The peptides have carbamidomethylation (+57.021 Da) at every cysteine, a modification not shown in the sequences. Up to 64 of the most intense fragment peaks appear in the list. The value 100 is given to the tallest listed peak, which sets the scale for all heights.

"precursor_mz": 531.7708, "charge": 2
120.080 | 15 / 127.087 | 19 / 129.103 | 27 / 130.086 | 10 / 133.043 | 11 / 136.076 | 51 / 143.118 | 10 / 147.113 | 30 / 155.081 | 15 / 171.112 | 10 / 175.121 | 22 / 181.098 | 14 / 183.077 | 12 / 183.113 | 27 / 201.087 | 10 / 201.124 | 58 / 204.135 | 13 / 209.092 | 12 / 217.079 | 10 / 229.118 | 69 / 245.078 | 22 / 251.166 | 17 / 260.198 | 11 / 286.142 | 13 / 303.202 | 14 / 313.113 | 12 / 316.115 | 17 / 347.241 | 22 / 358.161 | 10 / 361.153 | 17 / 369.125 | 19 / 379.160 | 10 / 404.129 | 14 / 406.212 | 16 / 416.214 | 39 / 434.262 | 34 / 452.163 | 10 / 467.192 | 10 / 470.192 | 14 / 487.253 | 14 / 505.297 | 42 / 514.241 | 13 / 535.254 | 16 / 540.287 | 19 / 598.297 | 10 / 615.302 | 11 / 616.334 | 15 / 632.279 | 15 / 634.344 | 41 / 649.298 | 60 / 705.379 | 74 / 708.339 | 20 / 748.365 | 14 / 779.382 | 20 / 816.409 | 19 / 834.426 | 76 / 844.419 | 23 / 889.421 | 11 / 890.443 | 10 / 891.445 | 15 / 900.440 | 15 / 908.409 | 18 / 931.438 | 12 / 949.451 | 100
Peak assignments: [(949.451, "y9"), (834.426, "y8"), (705.379, "y7"), (229.118, "b2"), (201.124, "a2"), (505.297, "y5"), (634.344, "y6"), (434.262, "y4"), (147.113, "y1"), (129.103, "y1-18"), (245.078, "internal-DE"), (816.409, "y8-18"), (316.115, "internal-DEA"), (616.334, "y6-18"), (931.438, "y9-18"), (183.077, "internal-EA-18"), (260.198, "y2"), (358.161, "b3"), (201.087, "internal-EA"), (130.086, "y1-17")]
Candidates:
#1 LDEAEASSLK (confidence 0.99)
Elemental formula: C44H75N11O19; Theoretical neutral mass: 1061.5241 Da; Explained intensity: 48%

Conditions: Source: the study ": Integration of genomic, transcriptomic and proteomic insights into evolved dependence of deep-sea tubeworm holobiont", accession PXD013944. Metaproteomic profiling of the symbiont-bearing trophosome of a methane-seep tubeworm, integrated with symbiont genome and holobiont transcriptome data, to study host-symbiont interdependence. Trophosome tissue from three individuals served as replicates; there are no experimental treatment groups. Sample details: organism: Paraescarpia echinospica with endosymbiont; material: trophosome; setting: deep-sea cold seep. Proteins were cut into peptides with trypsin. Which instrument? LTQ Orbitrap.